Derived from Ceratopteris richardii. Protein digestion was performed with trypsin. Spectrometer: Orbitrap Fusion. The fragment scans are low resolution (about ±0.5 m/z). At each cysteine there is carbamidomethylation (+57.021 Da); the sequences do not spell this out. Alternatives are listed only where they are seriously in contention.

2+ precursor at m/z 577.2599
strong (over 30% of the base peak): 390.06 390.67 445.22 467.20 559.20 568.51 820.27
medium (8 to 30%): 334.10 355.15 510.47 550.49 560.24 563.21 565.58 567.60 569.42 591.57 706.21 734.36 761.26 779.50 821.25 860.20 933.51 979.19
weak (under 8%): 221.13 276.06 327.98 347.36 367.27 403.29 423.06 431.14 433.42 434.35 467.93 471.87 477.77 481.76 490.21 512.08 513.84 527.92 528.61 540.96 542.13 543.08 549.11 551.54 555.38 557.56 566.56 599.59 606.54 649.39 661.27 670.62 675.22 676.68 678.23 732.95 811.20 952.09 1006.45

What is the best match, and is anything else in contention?
1) GYINDDEATR - very high, 99%

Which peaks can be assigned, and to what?
221.13  b2
276.06  y2
334.10  b3
431.14  b4-NH3
467.20  y8++
563.21  b5
568.51  p-H2O++
661.27  b6-NH3
678.23  b6
706.21  y6
820.27  y7
821.25  y7 isotope
860.20  b8-H2O
933.51  y8
979.19  b9